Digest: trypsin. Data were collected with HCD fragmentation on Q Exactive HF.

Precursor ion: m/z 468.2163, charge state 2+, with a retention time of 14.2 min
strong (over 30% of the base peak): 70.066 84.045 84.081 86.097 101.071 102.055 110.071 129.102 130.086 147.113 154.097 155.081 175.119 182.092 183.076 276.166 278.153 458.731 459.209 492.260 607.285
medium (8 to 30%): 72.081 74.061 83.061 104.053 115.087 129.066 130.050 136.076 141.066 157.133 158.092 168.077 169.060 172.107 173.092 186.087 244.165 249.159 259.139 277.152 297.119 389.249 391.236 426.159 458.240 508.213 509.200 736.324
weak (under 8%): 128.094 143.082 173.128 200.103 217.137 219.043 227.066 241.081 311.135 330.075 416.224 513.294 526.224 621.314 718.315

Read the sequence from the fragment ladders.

Taking the precursor at m/z 468.2163 with its charge of 2+, we get a neutral mass of 934.418 Da.

y series, read from the C-terminus, beginning at water plus a proton (19.018):
y1 175.119: +156.101 = R
y2 276.166: +101.047 = T
y3 389.249: +113.083 = L/I
y4 492.260: +103.011 = C
y5 607.285: +115.025 = D
y6 736.324: +129.039 = E
MH+ exceeds the last y ion by 199.10, corresponding to a gap that could be A + Q

That gives <199.10>EDCLTR; these steps do not settle the rest. Any L could be I.

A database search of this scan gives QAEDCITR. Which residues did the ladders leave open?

199.10: QA, 199.096 by calculation
The peptide's calculated mass is 934.418 Da.

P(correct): 99%
Fragment ions: imm. T 74.061 | imm. E-H2O 84.045 | imm. L/I 86.097 | a1 101.071 | imm. E 102.055 | y1-NH3 158.092 | a2 172.107 | y1 175.119 | b2-H2O 182.092 | b2-NH3 183.076 | b2 200.103 | y2-NH3 259.139 | y2 276.166 | b3-H2O 311.135 | y3 389.249 | b4-H2O 426.159 | prec-H2O^2 459.209 | y4 492.260 | y5 607.285 | y6-H2O 718.315 | y6 736.324